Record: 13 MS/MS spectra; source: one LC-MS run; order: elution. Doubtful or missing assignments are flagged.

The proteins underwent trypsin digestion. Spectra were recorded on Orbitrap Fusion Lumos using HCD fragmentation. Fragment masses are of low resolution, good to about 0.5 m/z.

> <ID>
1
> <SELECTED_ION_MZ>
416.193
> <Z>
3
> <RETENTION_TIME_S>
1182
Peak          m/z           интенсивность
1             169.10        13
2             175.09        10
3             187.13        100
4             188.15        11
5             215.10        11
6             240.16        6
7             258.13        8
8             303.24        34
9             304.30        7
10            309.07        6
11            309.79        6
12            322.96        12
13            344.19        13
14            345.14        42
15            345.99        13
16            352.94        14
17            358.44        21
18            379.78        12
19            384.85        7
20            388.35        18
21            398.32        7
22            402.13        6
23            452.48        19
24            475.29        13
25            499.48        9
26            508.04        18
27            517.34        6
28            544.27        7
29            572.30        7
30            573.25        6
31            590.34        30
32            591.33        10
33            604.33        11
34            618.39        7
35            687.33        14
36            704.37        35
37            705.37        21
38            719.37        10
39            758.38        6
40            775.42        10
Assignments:
- y1, 175.09
- a2, 187.13
- b2, 215.10
- y2, 303.24
- b3, 344.19
- y10+++, 345.14
- y6++, 352.94
- y7++, 388.35
- y9++, 452.48
- y4, 475.29
- y5-H2O, 572.30
- y5, 590.34
- y5 M+1, 591.33
- y6-NH3, 687.33
- y6, 704.37
- y6 M+1, 705.37
- y7-NH3, 758.38
- y7, 775.42
Top candidate: DVEGAANN(+0.98)GDKR
P(correct): 98%
Also possible: none found

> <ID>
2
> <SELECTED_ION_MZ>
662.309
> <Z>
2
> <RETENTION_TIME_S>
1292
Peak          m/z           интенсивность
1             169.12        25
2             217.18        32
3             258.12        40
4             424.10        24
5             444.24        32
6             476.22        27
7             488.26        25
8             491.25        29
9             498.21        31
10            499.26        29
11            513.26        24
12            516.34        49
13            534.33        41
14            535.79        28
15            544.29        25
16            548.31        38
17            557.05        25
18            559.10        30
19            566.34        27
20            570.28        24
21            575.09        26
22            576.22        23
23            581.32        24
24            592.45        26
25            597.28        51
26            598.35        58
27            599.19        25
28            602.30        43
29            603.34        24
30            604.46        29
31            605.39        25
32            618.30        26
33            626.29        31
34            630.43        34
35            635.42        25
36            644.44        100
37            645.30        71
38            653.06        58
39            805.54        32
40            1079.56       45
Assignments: none
Top candidate: no confident match

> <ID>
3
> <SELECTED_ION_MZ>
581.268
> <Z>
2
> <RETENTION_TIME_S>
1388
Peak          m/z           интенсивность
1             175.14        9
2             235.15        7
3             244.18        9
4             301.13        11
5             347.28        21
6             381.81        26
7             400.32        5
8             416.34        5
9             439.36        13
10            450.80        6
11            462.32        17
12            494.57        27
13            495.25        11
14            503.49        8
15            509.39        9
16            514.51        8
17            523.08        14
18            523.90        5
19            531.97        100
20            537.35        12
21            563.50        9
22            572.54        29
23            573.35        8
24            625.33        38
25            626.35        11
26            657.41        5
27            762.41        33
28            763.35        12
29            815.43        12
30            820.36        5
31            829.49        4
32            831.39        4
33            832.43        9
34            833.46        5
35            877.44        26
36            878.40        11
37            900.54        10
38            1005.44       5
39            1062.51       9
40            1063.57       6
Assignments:
- y1, 175.14
- y3, 347.28
- y6++, 381.81
- b4, 400.32
- y7++, 439.36
- y4, 462.32
- y8++, 503.49
- y9++, 531.97
- b5, 537.35
- precursor-H2O++, 572.54
- y5, 625.33
- y5 M+1, 626.35
- y6, 762.41
- y6 M+1, 763.35
- b7, 815.43
- y7, 877.44
- y7 M+1, 878.40
- y8, 1005.44
- y9, 1062.51
- y9 M+1, 1063.57
Top candidate: VGQDHYDTAR
P(correct): 99%
Also possible: none found

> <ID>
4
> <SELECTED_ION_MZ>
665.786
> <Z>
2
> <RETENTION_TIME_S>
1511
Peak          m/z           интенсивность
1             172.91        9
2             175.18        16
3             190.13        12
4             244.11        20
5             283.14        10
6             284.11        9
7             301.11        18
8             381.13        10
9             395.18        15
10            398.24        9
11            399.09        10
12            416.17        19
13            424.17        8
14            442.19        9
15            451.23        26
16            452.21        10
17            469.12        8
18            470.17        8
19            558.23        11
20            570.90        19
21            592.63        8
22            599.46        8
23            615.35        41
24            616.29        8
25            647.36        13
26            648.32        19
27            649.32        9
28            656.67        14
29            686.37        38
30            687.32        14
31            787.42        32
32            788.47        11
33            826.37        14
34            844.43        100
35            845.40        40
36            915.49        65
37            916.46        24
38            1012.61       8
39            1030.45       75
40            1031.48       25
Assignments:
- y1, 175.18
- b3-H2O, 283.14
- b3, 301.11
- y3, 395.18
- b4-H2O, 398.24
- b4-NH3, 399.09
- b4, 416.17
- b5-H2O, 469.12
- b5-NH3, 470.17
- y4, 558.23
- y11-H2O++, 570.90
- y12-H2O++, 599.46
- y5, 615.35
- y5 M+1, 616.29
- precursor-H2O++, 656.67
- y6, 686.37
- y6 M+1, 687.32
- y7, 787.42
- y7 M+1, 788.47
- y8-H2O, 826.37
- y8, 844.43
- y8 M+1, 845.40
- y9, 915.49
- y9 M+1, 916.46
- y10, 1030.45
- y10 M+1, 1031.48
Top candidate: N(+0.98)GQDAGTAGYGYR
P(correct): 98%
Also possible: none found

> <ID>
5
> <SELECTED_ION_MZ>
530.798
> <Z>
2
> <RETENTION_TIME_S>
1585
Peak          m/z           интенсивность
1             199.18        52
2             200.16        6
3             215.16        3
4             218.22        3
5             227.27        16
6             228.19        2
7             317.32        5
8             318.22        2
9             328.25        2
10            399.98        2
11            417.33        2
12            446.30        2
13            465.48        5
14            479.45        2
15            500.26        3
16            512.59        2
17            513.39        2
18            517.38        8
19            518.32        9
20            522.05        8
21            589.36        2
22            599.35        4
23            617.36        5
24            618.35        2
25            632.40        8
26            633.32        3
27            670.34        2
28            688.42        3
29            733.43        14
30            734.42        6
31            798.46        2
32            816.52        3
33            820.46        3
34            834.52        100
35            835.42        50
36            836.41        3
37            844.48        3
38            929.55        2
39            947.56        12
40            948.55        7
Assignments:
- a2, 199.18
- y2, 218.22
- b2, 227.27
- y3, 317.32
- b3, 328.25
- y4, 446.30
- y5-NH3, 500.26
- y5, 517.38
- precursor-H2O++, 522.05
- y6, 632.40
- y6 M+1, 633.32
- y7, 733.43
- y7 M+1, 734.42
- y8-H2O, 816.52
- y8, 834.52
- y8 M+1, 835.42
- y9-H2O, 929.55
- y9, 947.56
- y9 M+1, 948.55
Top candidate: IITTDAEVAK
P(correct): 99%
Also possible: none found

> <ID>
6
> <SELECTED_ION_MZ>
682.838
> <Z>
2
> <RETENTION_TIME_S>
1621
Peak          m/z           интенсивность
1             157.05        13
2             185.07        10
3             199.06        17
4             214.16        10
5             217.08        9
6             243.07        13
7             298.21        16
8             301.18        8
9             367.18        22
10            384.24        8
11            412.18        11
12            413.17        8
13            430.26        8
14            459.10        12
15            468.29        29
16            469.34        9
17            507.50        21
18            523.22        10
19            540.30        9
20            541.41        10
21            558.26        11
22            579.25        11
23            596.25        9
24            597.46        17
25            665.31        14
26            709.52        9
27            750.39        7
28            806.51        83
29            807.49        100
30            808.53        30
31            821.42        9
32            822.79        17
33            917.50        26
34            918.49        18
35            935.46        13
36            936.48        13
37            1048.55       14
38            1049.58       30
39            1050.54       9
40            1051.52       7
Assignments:
- b2-H2O, 199.06
- b2, 217.08
- b3-H2O, 298.21
- y3, 367.18
- b4-H2O, 412.18
- b4, 430.26
- y4, 468.29
- y4 M+1, 469.34
- b5-H2O, 540.30
- b5-NH3, 541.41
- b5, 558.26
- y5-H2O, 579.25
- y5, 597.46
- b7-H2O, 750.39
- y7, 807.49
- y7 M+1, 808.53
- y8-H2O, 917.50
- y8, 935.46
- y9, 1049.58
- y9 M+1, 1050.54
Top candidate: ESVNQPIQ(+0.98)TGYK
P(correct): 95%
Also possible: none found

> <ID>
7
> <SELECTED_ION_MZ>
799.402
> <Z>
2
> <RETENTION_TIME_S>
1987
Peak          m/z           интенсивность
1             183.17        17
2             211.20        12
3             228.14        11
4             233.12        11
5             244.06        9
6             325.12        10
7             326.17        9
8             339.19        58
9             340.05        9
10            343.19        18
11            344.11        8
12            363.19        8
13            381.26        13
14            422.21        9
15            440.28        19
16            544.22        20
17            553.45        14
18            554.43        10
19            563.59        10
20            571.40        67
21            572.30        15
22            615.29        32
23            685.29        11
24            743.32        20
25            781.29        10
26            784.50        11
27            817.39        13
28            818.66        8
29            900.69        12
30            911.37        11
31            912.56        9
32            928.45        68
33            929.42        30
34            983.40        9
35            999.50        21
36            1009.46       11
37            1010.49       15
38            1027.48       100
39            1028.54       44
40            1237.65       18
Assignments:
- y2, 233.12
- b2, 244.06
- y3-H2O, 343.19
- b3-H2O, 363.19
- b3, 381.26
- b4, 544.22
- y5-H2O, 553.45
- y5, 571.40
- y5 M+1, 572.30
- b5, 615.29
- b6, 743.32
- b8-NH3, 911.37
- b8, 928.45
- b8 M+1, 929.42
- a9, 999.50
- b9-H2O, 1009.46
- b9-NH3, 1010.49
- b9, 1027.48
- b9 M+1, 1028.54
- b11, 1237.65
Top candidate: NEHYAQGQVPLQTL
P(correct): 99%
Also possible: none found

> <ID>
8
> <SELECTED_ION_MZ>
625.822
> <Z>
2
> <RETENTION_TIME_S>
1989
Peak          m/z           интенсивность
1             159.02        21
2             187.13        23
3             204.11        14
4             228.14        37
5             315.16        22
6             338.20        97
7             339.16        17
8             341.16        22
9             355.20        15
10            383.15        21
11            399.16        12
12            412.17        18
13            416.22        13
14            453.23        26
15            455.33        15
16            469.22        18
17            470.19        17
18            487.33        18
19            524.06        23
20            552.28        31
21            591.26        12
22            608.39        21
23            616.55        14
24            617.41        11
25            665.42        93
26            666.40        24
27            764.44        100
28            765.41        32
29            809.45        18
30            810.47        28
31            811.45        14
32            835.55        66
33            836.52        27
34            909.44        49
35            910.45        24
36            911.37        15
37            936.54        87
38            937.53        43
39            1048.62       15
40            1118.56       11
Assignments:
- a2, 159.02
- b2, 187.13
- b3, 315.16
- y2, 338.20
- b4-NH3, 399.16
- b4, 416.22
- y3, 453.23
- b5-H2O, 469.22
- b5, 487.33
- y4, 552.28
- y5, 665.42
- y5 M+1, 666.40
- y6, 764.44
- y6 M+1, 765.41
- y7, 835.55
- y7 M+1, 836.52
- y8, 936.54
- y8 M+1, 937.53
- y10-NH3, 1118.56
Top candidate: N(+0.98)AQTAVLVDYR
P(correct): 98%
Also possible: none found

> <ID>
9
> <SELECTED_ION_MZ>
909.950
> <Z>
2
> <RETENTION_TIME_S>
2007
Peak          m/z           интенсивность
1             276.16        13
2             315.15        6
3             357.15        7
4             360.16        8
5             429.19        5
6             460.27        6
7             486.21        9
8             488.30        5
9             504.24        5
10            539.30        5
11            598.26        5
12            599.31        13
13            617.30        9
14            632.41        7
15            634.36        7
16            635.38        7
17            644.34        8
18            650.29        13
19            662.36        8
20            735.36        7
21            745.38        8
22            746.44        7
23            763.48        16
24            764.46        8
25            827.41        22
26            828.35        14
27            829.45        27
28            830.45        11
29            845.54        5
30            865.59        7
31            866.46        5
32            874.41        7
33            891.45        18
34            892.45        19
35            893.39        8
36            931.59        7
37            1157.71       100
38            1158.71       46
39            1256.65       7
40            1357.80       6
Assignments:
- b3, 315.15
- y4-NH3, 429.19
- a6, 634.36
- b6-H2O, 644.34
- b6, 662.36
- y8, 874.41
- y9, 931.59
- y11, 1157.71
- y11 M+1, 1158.71
- y12, 1256.65
- y13, 1357.80
Top candidate: GQEM(+15.99)TVPEGTTILEAAR
P(correct): 90%
Also possible: none found

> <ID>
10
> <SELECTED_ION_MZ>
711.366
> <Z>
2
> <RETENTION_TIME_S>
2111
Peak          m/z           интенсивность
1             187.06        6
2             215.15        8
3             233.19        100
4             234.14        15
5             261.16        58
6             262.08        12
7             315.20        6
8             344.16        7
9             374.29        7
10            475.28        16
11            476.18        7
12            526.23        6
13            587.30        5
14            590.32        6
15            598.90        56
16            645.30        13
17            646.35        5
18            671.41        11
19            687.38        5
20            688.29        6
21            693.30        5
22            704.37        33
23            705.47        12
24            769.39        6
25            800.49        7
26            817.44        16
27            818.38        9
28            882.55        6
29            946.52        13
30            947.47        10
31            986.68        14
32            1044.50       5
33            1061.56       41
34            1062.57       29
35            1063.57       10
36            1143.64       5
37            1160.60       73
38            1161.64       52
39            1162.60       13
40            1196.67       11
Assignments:
- a2, 233.19
- y2 or b2, 261.16
- y3, 374.29
- b4 or y4, 475.28
- b5-NH3, 587.30
- y5, 590.32
- y6-NH3, 687.38
- y6, 704.37
- y6 M+1, 705.47
- y7-NH3, 800.49
- y7, 817.44
- y7 M+1, 818.38
- y8, 946.52
- y8 M+1, 947.47
- y9-NH3, 1044.50
- y9, 1061.56
- y9 M+1, 1062.57
- y10, 1160.60
- y10 M+1, 1161.64
Top candidate: FIVDEINDTINK with an M+1 precursor
P(correct): 85%
Also possible: anything else (prob. 15%)

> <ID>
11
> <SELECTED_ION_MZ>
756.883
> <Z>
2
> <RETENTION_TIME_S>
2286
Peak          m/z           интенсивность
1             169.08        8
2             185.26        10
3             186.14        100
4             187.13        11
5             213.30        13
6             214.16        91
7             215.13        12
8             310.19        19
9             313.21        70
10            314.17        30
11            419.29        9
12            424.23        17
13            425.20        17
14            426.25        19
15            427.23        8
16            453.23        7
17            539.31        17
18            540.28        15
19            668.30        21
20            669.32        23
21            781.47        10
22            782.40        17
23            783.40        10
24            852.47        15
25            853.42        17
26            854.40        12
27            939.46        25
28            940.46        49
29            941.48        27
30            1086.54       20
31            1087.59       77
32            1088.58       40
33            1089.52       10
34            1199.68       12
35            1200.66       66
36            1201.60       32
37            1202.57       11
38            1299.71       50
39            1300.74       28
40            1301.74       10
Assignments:
- a2, 186.14
- b2, 214.16
- y2, 310.19
- b3, 313.21
- y3, 425.20
- b4, 426.25
- y4, 540.28
- y5, 669.32
- y6, 782.40
- y6 M+1, 783.40
- y7, 853.42
- y8, 940.46
- y8 M+1, 941.48
- y9, 1087.59
- y10, 1200.66
- y10 M+1, 1201.60
- y11, 1299.71
- y11 M+1, 1300.74
Top candidate: NVVLFSAIEDN(+0.98)YK
P(correct): 85%
Also possible: anything else (prob. 15%)

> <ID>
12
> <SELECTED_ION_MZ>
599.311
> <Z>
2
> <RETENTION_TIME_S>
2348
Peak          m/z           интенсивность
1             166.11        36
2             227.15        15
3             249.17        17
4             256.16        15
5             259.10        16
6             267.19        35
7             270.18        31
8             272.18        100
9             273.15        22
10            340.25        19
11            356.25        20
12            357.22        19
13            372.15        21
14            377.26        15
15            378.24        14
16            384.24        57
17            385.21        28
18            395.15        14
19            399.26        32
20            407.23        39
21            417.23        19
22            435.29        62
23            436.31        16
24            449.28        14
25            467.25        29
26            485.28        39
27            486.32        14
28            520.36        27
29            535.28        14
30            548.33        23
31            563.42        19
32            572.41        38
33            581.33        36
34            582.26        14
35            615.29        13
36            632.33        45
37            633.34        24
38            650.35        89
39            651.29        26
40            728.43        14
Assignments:
- y1, 166.11
- y2-H2O, 249.17
- y2, 267.19
- b3, 272.18
- y3-H2O, 377.26
- y3, 395.15
- a4, 407.23
- b4-H2O, 417.23
- b4, 435.29
- b4 M+1, 436.31
- y4-NH3, 449.28
- a5, 520.36
- y5-H2O, 535.28
- b5, 548.33
- y6, 650.35
- y6 M+1, 651.29
Top candidate: TGLYIPSAQTF
P(correct): 99%
Also possible: none found

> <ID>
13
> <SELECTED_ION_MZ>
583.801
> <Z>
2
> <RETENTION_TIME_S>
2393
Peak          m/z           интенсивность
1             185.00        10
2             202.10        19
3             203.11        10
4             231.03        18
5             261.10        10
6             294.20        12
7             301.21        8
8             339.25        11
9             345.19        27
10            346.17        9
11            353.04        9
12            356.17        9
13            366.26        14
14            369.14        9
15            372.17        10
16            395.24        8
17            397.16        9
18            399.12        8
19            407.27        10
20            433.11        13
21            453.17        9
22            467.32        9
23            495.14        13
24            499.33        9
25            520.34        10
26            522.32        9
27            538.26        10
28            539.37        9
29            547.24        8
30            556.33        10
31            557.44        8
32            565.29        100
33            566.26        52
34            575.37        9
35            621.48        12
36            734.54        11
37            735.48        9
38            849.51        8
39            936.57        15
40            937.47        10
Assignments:
- b2, 231.03
- y2, 294.20
- y3, 407.27
- b4, 433.11
- y4, 520.34
- y5, 621.48
- y6, 734.54
- y7, 849.51
- y8, 936.57
- y8 M+1, 937.47
Top candidate: N(+0.98)DSDITLIFK
P(correct): 95%
Also possible: none found